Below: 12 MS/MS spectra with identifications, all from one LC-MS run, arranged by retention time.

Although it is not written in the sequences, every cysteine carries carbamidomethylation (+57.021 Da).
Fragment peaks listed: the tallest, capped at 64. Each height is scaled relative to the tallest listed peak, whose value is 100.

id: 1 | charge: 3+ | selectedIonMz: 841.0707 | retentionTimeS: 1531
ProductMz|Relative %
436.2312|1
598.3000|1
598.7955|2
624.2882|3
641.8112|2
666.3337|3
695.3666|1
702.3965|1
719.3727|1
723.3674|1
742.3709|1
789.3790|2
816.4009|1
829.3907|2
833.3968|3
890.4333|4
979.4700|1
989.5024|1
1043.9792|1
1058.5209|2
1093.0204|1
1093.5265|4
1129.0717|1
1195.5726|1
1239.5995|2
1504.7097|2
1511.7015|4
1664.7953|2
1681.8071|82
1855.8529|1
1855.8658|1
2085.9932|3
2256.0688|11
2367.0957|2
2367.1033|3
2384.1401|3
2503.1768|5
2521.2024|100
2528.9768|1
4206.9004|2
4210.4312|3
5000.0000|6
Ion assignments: 833.3968 y7, 890.4333 y8 +G, 989.5024 y9 +V, 1239.5995 y11 +SY, 1855.8658 y17, 2085.9932 y19 +MV, 1093.0204 y20^2+ +V, 2256.0688 y21 +A, 2384.1401 y22 +Q, 436.2312 b4, 666.3337 b6 +MV, 723.3674 b7 +G, 641.8112 b12^2+, 816.4009 b15^2+ +SYV, 2367.1033 y22-NH3, 695.3666 a7, 2521.2024 p
Sequences that fit:
- HQAVMVGMGQKDSYVGDEAQSKR, 90%
Elemental formula: C104H169N33O36S2; Calculated mass: 2520.1849 Da; Residues the ladder does not order: M5-V6, M8-D12, S13-Y14, D17-R23

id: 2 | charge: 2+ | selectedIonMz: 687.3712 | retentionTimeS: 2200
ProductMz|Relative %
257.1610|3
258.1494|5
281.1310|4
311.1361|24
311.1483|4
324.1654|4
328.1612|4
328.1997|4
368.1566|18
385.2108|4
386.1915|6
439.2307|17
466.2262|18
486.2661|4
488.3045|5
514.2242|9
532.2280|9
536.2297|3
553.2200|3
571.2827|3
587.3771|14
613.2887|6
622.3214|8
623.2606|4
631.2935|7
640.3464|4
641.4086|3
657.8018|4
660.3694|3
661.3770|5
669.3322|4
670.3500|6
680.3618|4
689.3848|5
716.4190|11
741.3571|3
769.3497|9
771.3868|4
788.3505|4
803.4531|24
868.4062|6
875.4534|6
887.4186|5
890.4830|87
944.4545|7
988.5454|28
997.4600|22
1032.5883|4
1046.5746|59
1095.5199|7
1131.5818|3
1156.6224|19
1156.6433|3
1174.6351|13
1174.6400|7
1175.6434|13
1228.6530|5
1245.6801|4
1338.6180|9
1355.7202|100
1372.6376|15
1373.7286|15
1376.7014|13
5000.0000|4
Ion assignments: 488.3045 y4, 587.3771 y5 +V, 716.4190 y6 +E, 803.4531 y7 +S, 890.4830 y8 +S, 1046.5746 y10 +GV, 1174.6351 y11 +Q, 1245.6801 y12 +A, 328.1612 b3 +QAQ, 571.2827 b6 +GVS, 1156.6224 y11-H2O, 1228.6530 y12-NH3, 311.1361 b3-NH3, 368.1566 b4-NH3, 769.3497 b8-H2O, 868.4062 b9-H2O, 997.4600 b10-H2O, 1373.7286 p, 1175.6434 y11 isotope
Sequences that fit:
- QAQGVSSEVEVLK, 99%
Elemental formula: C58H100N16O22; Calculated mass: 1372.7198 Da; Residues the ladder does not order: G4-V5, E10-K13

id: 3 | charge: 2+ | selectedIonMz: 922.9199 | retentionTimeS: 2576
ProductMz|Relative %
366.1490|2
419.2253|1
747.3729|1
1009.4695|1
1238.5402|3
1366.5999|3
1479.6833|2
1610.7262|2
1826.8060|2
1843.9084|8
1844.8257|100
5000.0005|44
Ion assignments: 419.2253 y5, 747.3729 y8 +RGD, 1009.4695 y10 +FD, 1238.5402 y13 +GGD, 1366.5999 y14 +Q, 1479.6833 y15 +I, 1610.7262 y16 +M, 366.1490 b3 +SFM, 1844.8257 p
Sequences that fit:
- SFMIQGGDFDRGDGTGGK, 90%
Elemental formula: C77H117N23O28S; Calculated mass: 1843.8159 Da; Residues the ladder does not order: S1-F2, G6-D8, F9-D10, R11-D13, G14-K18

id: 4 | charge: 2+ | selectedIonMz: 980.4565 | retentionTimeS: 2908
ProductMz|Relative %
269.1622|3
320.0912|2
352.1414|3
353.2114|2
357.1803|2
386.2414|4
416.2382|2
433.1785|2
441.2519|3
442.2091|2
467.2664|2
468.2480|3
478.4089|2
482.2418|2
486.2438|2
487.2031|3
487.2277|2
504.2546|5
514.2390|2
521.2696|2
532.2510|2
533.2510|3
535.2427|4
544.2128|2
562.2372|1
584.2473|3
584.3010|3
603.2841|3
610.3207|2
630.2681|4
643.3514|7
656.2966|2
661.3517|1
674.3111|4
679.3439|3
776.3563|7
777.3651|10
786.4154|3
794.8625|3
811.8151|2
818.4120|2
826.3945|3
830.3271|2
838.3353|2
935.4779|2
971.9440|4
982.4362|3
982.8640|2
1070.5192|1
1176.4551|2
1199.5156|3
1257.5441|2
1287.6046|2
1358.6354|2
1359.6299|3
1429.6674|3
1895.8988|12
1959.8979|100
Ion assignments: 661.3517 y5, 1070.5192 y8 +FFD, 433.1785 b4, 532.2510 b5 +V, 603.2841 b6 +A, 674.3111 b7 +A, 386.2414 y3-H2O, 643.3514 y5-H2O, 468.2480 b5-CH4SO, 514.2390 b5-H2O, 610.3207 b7-CH4SO, 656.2966 b7-H2O, 826.3945 b9-CH4SO, 504.2546 a5, 971.9440 p-NH3^2+, 1959.8979 p
Sequences that fit:
- IGM[+15.9949]DVAASEFFDEQEKK, 90%
Elemental formula: C85H130N20O31S; Calculated mass: 1958.8932 Da; Residues the ladder does not order: I1-D4, S8-E9, F10-D12, E13-K17

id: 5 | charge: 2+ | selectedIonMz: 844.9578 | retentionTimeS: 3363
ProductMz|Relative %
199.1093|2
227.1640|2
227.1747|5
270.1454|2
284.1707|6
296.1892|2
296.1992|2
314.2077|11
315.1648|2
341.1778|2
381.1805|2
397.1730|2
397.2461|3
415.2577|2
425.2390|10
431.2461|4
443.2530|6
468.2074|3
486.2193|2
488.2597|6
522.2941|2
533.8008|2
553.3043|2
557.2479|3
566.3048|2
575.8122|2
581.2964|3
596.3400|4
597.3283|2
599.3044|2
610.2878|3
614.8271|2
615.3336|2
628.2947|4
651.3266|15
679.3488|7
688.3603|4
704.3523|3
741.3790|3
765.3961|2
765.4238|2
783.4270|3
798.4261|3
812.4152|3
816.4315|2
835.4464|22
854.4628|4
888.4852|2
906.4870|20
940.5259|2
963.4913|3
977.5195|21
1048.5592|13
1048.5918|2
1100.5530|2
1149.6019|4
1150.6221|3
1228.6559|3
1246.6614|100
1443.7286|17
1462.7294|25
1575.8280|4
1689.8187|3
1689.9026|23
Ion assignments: 284.1707 y2 +HK, 431.2461 y3 +F, 488.2597 y4 +G, 651.3266 y5 +Y, 835.4464 y7 +LA, 906.4870 y8 +A, 977.5195 y9 +A, 1048.5592 y10 +A, 1149.6019 y11 +T, 1246.6614 y12 +P, 688.3603 y13^2+ +E, 1462.7294 y14 +S, 1575.8280 y15 +I, 227.1747 b2 +II, 314.2077 b3 +S, 443.2530 b4 +E, 783.4270 b8, 854.4628 b9 +A, 566.3048 y11-H2O^2+, 1228.6559 y12-H2O, 614.8271 y12-H2O^2+, 679.3488 y13-H2O^2+, 296.1992 b3-H2O, 425.2390 b4-H2O, 522.2941 b5-H2O, 765.4238 b8-H2O, 415.2577 a4, 199.1093 int PT, 270.1454 int PTA, 315.1648 int TAAA, 615.3336 y12-H2O^2+ isotope
Sequences that fit:
- IISEPTAAALAYGFHK, 99%
Elemental formula: C79H121N19O22; Calculated mass: 1687.8934 Da; Residues the ladder does not order: L10-A11, H15-K16

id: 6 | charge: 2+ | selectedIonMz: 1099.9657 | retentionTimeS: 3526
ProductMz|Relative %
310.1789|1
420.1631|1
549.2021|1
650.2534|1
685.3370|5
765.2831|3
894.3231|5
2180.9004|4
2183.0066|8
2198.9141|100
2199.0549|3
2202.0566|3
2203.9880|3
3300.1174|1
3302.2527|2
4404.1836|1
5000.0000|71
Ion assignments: 310.1789 y2 +YK, 685.3370 y5 +PFM, 420.1631 b4, 549.2021 b5 +E, 650.2534 b6 +T, 765.2831 b7 +D, 894.3231 b8 +E, 2198.9141 p
Sequences that fit:
- [-17.0265]-QGHNETDEPM[+15.9949]FTQPFMYK, 90%
Elemental formula: C97H135N23O32S2; Calculated mass: 2197.9085 Da; Residues the ladder does not order: Q1-N4, P9-Q13, P14-M16, Y17-K18

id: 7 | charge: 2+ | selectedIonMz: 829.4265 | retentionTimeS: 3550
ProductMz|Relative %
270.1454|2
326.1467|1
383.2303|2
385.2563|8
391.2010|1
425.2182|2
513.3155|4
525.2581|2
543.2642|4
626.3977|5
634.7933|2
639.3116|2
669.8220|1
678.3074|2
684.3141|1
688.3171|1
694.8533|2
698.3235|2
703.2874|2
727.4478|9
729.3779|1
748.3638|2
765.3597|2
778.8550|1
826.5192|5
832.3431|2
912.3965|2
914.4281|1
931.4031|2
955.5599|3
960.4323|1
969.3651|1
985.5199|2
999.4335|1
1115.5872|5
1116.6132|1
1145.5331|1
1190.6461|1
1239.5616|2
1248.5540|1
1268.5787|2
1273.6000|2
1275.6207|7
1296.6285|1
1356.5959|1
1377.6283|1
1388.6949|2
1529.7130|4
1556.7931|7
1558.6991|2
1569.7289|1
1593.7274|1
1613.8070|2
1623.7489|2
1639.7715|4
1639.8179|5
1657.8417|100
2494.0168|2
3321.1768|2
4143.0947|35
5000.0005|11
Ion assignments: 385.2563 y3 +PLR, 513.3155 y4 +Q, 626.3977 y5 +L, 727.4478 y6 +T, 826.5192 y7 +V, 955.5599 y8 +E, 1115.5872 y9 +C, 1275.6207 y10 +C, 1388.6949 y11 +L, 694.8533 y11^2+, 1556.7931 y13 +PA, 270.1454 b3 +TPA, 383.2303 b4 +L, 543.2642 b5 +C, 703.2874 b6 +C, 832.3431 b7 +E, 931.4031 b8 +V, 1145.5331 b10 +TL, 1273.6000 b11 +Q, 1657.8417 p
Sequences that fit:
- TPALCCEVTLQPLR, 99%
Elemental formula: C70H120N20O22S2; Calculated mass: 1656.8327 Da; Residues the ladder does not order: P2-A3, P12-R14

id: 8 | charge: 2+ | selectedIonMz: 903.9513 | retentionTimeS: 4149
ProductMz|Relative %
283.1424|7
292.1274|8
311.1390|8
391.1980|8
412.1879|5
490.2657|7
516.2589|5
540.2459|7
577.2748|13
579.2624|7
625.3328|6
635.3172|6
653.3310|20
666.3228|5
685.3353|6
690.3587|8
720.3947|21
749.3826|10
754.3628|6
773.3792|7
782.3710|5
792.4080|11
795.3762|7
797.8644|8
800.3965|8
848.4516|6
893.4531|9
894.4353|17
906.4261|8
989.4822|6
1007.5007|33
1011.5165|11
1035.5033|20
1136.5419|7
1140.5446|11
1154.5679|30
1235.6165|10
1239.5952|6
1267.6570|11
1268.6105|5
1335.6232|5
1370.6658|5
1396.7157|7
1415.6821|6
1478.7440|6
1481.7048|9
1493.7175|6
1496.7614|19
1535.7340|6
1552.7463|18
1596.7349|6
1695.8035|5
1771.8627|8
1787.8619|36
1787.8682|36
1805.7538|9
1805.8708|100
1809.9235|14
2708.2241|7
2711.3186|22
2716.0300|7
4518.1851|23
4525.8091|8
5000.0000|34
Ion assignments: 792.4080 y7, 893.4531 y8 +T, 1007.5007 y9 +N, 1154.5679 y10 +F, 1267.6570 y11 +L, 1496.7614 y13 +TQ, 311.1390 b2 +YF, 412.1879 b3 +T, 540.2459 b4 +Q, 653.3310 b5 +L, 800.3965 b6 +F, 989.4822 y9-H2O, 625.3328 y11-H2O^2+, 1478.7440 y13-H2O, 635.3172 b5-H2O, 283.1424 a2, 490.2657 int FTQL
Sequences that fit:
- YFTQLFNTTIENSTK, 99%
Elemental formula: C82H123N19O27; Calculated mass: 1805.8836 Da; Residues the ladder does not order: Y1-F2, T9-K15

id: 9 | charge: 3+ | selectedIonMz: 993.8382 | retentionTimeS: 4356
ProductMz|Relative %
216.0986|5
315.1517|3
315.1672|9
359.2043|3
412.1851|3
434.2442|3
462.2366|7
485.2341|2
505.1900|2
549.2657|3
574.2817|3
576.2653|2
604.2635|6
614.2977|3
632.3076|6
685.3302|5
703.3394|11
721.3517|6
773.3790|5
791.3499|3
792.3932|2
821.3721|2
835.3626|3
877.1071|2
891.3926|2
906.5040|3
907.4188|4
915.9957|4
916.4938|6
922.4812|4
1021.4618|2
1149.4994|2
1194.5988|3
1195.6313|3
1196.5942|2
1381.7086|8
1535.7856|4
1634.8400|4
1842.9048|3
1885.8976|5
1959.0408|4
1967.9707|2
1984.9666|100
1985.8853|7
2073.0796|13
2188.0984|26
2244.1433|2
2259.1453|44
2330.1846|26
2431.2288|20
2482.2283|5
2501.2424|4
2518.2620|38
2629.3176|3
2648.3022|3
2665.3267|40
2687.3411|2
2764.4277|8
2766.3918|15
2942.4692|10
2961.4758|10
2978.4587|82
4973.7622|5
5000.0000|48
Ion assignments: 1535.7856 y13, 1634.8400 y14 +V, 915.9957 y16^2+ +PV, 1959.0408 y17 +Q, 2073.0796 y18 +N, 2188.0984 y19 +D, 2259.1453 y20 +A, 2330.1846 y21 +A, 2431.2288 y22 +T, 2518.2620 y23 +S, 2665.3267 y24 +F, 2764.4277 y25 +V, 216.0986 b2 +SQ, 315.1672 b3 +V, 462.2366 b4 +F, 549.2657 b5 +S, 721.3517 b7 +TA, 792.3932 b8 +A, 907.4188 b9 +D, 1021.4618 b10 +N, 1149.4994 b11 +Q, 2501.2424 y23-NH3, 2648.3022 y24-NH3, 632.3076 b6-H2O, 703.3394 b7-H2O, 916.4938 y16^2+ isotope
Sequences that fit:
- SQVFSTAADNQPVVTIQVFEGERPMTK, 90%
Elemental formula: C130H207N35O43S; Calculated mass: 2978.4808 Da; Residues the ladder does not order: S1-Q2, P12-V13, T15-K27

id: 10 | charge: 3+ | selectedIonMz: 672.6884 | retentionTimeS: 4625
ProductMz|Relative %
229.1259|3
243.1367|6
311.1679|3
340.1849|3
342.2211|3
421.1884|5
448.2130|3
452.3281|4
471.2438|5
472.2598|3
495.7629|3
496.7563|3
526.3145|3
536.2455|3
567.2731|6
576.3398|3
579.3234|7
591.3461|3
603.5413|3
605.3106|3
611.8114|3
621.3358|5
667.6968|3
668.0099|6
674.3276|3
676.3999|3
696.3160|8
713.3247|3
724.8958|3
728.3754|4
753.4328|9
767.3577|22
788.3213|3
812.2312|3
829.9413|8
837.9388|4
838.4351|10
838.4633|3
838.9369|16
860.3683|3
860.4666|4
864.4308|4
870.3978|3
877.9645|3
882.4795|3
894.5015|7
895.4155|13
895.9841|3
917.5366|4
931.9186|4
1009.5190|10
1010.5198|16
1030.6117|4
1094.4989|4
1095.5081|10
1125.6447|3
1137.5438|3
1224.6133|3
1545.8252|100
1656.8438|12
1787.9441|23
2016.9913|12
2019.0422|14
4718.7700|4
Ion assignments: 421.1884 y3 +NCK, 1094.4989 y8, 611.8114 y9^2+ +K, 724.8958 y11^2+ +LL, 1545.8252 y12 +P, 837.9388 y13^2+ +E, 1787.9441 y14 +I, 471.2438 b4, 1656.8438 y13-H2O, 340.1849 int IEP, 674.3276 int PQWYV
Sequences that fit:
- DIIEPLLKPQWYVNCK, 90%
Elemental formula: C94H146N22O25S; Calculated mass: 2015.0550 Da; Residues the ladder does not order: D1-I2, P9-V13, N14-K16

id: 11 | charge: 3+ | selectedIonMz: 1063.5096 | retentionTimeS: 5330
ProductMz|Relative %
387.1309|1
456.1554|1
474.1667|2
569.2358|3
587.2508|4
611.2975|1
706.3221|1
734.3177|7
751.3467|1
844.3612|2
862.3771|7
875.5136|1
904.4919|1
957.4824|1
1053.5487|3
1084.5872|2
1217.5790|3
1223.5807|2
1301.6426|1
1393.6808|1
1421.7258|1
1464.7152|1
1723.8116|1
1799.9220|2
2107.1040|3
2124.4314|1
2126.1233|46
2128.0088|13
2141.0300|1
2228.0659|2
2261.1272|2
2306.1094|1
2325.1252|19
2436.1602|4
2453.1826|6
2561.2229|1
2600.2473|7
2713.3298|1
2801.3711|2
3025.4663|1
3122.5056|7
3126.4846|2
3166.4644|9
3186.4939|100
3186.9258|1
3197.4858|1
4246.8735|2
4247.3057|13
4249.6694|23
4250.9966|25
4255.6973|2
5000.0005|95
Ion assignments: 957.4824 y8, 1223.5807 y10 +HE, 1393.6808 y12 +GI, 1464.7152 y13 +A, 1301.6426 y23^2+, 474.1667 b4, 587.2508 b5 +L, 734.3177 b6 +F, 862.3771 b7 +Q, 1217.5790 b22^2+, 456.1554 b4-H2O, 569.2358 b5-H2O, 844.3612 b7-H2O, 706.3221 a6
Sequences that fit:
- CP[+15.9949]EALFQPSFLGMETAGIHETTYNSIMK, 90%
Elemental formula: C140H214N34O45S3; Calculated mass: 3187.4664 Da; Residues the ladder does not order: C1-A4, P8-T15, G17-I18, H19-E20, Y23-K28

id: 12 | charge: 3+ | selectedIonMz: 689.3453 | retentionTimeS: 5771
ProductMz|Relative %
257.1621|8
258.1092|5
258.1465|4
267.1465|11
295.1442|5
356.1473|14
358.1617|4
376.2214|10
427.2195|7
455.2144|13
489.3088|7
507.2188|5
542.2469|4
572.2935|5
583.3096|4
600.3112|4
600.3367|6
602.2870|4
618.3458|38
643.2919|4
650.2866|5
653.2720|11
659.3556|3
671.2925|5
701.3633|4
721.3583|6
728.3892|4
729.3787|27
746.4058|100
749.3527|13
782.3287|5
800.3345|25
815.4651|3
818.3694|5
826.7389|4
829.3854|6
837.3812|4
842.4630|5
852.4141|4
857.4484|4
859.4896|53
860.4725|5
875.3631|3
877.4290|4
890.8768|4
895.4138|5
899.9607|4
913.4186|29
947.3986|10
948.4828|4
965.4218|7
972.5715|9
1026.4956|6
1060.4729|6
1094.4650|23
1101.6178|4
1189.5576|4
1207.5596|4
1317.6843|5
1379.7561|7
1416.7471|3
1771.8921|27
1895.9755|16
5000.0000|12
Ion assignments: 376.2214 y3 +TQK, 489.3088 y4 +I, 618.3458 y5 +E, 746.4058 y6 +Q, 859.4896 y7 +I, 972.5715 y8 +L, 1101.6178 y9 +E, 1317.6843 y11 +SE, 659.3556 y11^2+, 1416.7471 y12 +V, 1771.8921 y15 +PEE, 295.1442 b2 +FF, 650.2866 b5 +PEE, 749.3527 b6 +V, 965.4218 b8 +SE, 1094.4650 b9 +E, 1207.5596 b10 +L, 257.1621 y2-H2O, 258.1465 y2-NH3, 600.3367 y5-H2O, 728.3892 y6-H2O, 729.3787 y6-NH3, 842.4630 y7-NH3, 877.4290 y15-H2O^2+, 818.3694 b7-H2O, 947.3986 b8-H2O, 1189.5576 b10-H2O, 267.1465 a2, 721.3583 a6, 258.1092 int QE, 356.1473 int PEE, 358.1617 int EEV, 455.2144 int PEEV, 542.2469 int PEEVS, 671.2925 int PEEVSE
Sequences that fit:
- FFPEEVSEELIQEITQK, 90%
Elemental formula: C94H144N20O32; Calculated mass: 2065.0256 Da; Residues the ladder does not order: P3-E5, S7-E8, T15-K17

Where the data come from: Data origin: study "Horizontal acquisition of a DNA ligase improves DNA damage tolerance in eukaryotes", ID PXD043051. Sample from Adineta vaga. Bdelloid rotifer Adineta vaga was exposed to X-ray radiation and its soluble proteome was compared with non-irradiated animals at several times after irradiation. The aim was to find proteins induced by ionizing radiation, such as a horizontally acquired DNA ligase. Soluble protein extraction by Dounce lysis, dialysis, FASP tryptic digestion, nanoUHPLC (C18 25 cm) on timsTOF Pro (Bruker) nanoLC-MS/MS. Sample conditions: material: whole animal soluble protein extract. Protein cleavage by trypsin. The mass spectrometer used for acquisition was timsTOF Pro.